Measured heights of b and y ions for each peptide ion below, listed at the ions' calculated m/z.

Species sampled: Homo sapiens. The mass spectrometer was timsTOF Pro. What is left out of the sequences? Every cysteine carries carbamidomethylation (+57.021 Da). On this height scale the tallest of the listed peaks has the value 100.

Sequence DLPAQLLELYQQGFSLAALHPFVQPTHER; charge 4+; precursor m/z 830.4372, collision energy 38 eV
pico 326.171 intens. 57 = b3
pico 384.193 intens. 66 = y6^2
pico 397.208 intens. 81 = b4
pico 525.267 intens. 76 = b5
pico 555.788 intens. 83 = y9^2
pico 624.318 intens. 100 = y10^2
pico 638.351 intens. 76 = b6
pico 639.321 intens. 51 = y5
pico 716.378 intens. 69 = y12^2
pico 751.435 intens. 68 = b7
pico 751.897 intens. 95 = y13^2
pico 767.379 intens. 45 = y6
pico 808.439 intens. 97 = y14^2
pico 851.955 intens. 43 = y15^2
pico 866.448 intens. 47 = y7
pico 880.477 intens. 71 = b8
pico 925.489 intens. 76 = y16^2
pico 954.000 intens. 90 = y17^2
pico 993.562 intens. 69 = b9
pico 1013.516 intens. 35 = y8
pico 1018.029 intens. 85 = y18^2
pico 1082.058 intens. 77 = y19^2
pico 1110.569 intens. 37 = y9
pico 1156.625 intens. 52 = b10
pico 1163.590 intens. 69 = y20^2
pico 1247.628 intens. 17 = y10
pico 1284.653 intens. 32 = y22^2
pico 1284.683 intens. 75 = b11
pico 1341.195 intens. 36 = y23^2
pico 1360.712 intens. 28 = y11

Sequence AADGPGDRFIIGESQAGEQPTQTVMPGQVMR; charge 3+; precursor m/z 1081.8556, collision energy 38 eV
pico 405.228 intens. 61 = y3
pico 687.361 intens. 57 = y6
pico 793.384 intens. 20 = b16^2
pico 818.401 intens. 48 = y7
pico 821.895 intens. 98 = b17^2
pico 829.903 intens. 97 = y15^2
pico 917.470 intens. 66 = y8
pico 950.445 intens. 35 = b19^2
pico 1065.999 intens. 51 = y20^2
pico 1122.541 intens. 100 = y21^2
pico 1213.583 intens. 62 = b24^2
pico 1330.668 intens. 83 = y24^2

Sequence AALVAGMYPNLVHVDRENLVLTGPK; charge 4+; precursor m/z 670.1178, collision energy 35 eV
pico 256.166 intens. 100 = b3
pico 301.187 intens. 43 = y3
pico 426.271 intens. 23 = b5
pico 515.319 intens. 36 = y5
pico 614.333 intens. 19 = b7
pico 614.387 intens. 30 = y6
pico 621.346 intens. 45 = y11^2
pico 670.880 intens. 49 = y12^2
pico 739.410 intens. 24 = y13^2
pico 788.944 intens. 45 = y14^2
pico 845.486 intens. 57 = y15^2
pico 902.507 intens. 33 = y16^2
pico 951.034 intens. 33 = y17^2
pico 1032.565 intens. 62 = y18^2
pico 1098.086 intens. 57 = y19^2

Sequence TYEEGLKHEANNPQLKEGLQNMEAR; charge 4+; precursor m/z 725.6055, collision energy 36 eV
pico 479.735 intens. 7 = b8^2
pico 506.239 intens. 50 = y4
pico 544.256 intens. 63 = b9^2
pico 588.296 intens. 86 = y10^2
pico 620.282 intens. 79 = y5
pico 636.796 intens. 53 = b11^2
pico 693.818 intens. 100 = b12^2
pico 708.867 intens. 7 = y12^2
pico 748.341 intens. 73 = y6
pico 757.393 intens. 93 = y13^2
pico 906.955 intens. 63 = y16^2
pico 918.446 intens. 54 = y8
pico 958.463 intens. 52 = b8
pico 991.484 intens. 15 = b17^2
pico 1040.005 intens. 62 = y18^2
pico 1047.489 intens. 58 = y9
pico 1175.584 intens. 40 = y10

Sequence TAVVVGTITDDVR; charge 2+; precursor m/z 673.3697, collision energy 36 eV
pico 272.160 intens. 24 = b3
pico 274.187 intens. 19 = y2
pico 371.229 intens. 32 = b4
pico 389.214 intens. 11 = y3
pico 470.297 intens. 7 = b5
pico 504.241 intens. 4 = y4
pico 527.319 intens. 4 = b6
pico 605.289 intens. 20 = y5
pico 628.366 intens. 1 = b7
pico 718.373 intens. 14 = y6
pico 819.421 intens. 24 = y7
pico 876.442 intens. 100 = y8
pico 957.525 intens. 3 = b10
pico 975.511 intens. 57 = y9
pico 1072.552 intens. 2 = b11
pico 1074.579 intens. 25 = y10
pico 1173.647 intens. 5 = y11
pico 1244.684 intens. 1 = y12

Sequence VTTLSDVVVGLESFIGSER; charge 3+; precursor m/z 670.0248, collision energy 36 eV
pico 391.194 intens. 82 = y3
pico 448.215 intens. 68 = y4
pico 561.299 intens. 61 = y5
pico 597.312 intens. 37 = y11^2
pico 617.314 intens. 70 = b6
pico 708.367 intens. 53 = y6
pico 716.383 intens. 100 = b7
pico 795.400 intens. 98 = y7
pico 797.410 intens. 36 = y15^2
pico 815.451 intens. 40 = b8
pico 914.519 intens. 30 = b9
pico 924.442 intens. 58 = y8
pico 971.541 intens. 49 = b10
pico 1037.526 intens. 23 = y9
pico 1094.548 intens. 21 = y10
pico 1193.616 intens. 58 = y11

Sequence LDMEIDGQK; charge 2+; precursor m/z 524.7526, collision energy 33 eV
pico 229.118 intens. 100 = b2
pico 447.220 intens. 91 = y4
pico 560.304 intens. 56 = y5
pico 689.346 intens. 77 = y6
pico 820.387 intens. 54 = y7
pico 935.414 intens. 71 = y8

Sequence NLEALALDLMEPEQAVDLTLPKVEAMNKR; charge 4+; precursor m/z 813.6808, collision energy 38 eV
pico 228.134 intens. 81 = b2
pico 357.177 intens. 56 = b3
pico 428.214 intens. 72 = b4
pico 536.800 intens. 60 = y9^2
pico 541.298 intens. 91 = b5
pico 548.297 intens. 73 = y4
pico 593.342 intens. 83 = y10^2
pico 612.335 intens. 40 = b6
pico 619.334 intens. 42 = y5
pico 643.866 intens. 39 = y11^2
pico 725.419 intens. 45 = b7
pico 748.377 intens. 33 = y6
pico 757.922 intens. 68 = y13^2
pico 807.456 intens. 79 = y14^2
pico 840.446 intens. 47 = b8
pico 847.445 intens. 42 = y7
pico 907.004 intens. 58 = y16^2
pico 953.530 intens. 75 = b9
pico 971.525 intens. 100 = y17^2
pico 975.540 intens. 31 = y8
pico 1020.051 intens. 92 = y18^2
pico 1072.593 intens. 79 = y9
pico 1084.571 intens. 49 = b10
pico 1084.573 intens. 52 = y19^2
pico 1150.093 intens. 53 = y20^2
pico 1185.677 intens. 35 = y10
pico 1206.635 intens. 67 = y21^2
pico 1320.690 intens. 81 = y23^2
pico 1399.809 intens. 20 = y12

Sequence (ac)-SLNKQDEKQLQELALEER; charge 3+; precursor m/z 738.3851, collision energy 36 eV
pico 494.259 intens. 100 = y8^2
pico 546.288 intens. 39 = y4
pico 550.801 intens. 65 = y9^2
pico 557.280 intens. 48 = b9^2
pico 613.330 intens. 30 = b5
pico 834.434 intens. 22 = b14^2
pico 859.452 intens. 77 = y7
pico 986.011 intens. 47 = y16^2
pico 987.511 intens. 33 = y8
pico 1100.595 intens. 24 = y9

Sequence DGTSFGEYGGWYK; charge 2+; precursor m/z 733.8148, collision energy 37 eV
pico 274.103 intens. 61 = b3
pico 310.176 intens. 71 = y2
pico 496.255 intens. 63 = y3
pico 553.277 intens. 26 = y4
pico 565.225 intens. 75 = b6
pico 610.298 intens. 54 = y5
pico 773.362 intens. 68 = y6
pico 857.331 intens. 72 = b8
pico 902.404 intens. 81 = y7
pico 914.353 intens. 31 = b9
pico 959.426 intens. 100 = y8
pico 1106.494 intens. 51 = y9
pico 1193.526 intens. 52 = y10